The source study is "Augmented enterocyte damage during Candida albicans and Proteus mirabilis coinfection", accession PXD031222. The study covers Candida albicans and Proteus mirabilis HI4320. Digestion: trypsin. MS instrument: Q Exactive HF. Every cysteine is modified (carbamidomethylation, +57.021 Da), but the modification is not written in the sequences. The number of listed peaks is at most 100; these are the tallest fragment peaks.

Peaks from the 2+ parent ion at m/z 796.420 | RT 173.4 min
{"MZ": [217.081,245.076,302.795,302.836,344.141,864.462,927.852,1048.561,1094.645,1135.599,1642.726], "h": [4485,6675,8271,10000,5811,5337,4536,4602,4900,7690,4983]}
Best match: EDVISALATLAFEGR 0.90
Modifications: none
Chemical formula: C70H114N18O24
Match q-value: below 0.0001
Protein match: Lipoprotein (PMI1172, B4EVV9)
Residues: 175-189
Protein's organism: Proteus mirabilis
Neutral mass: 1590.825 Da
Residues whose order the peaks leave open: E1-D2, A6-L7, A8-R15
Labelled peaks: 864.462 is y_8, 1048.561 is y_10, 1135.599 is y_11, 245.076 is b_2, 344.141 is b_3, 217.081 is a_2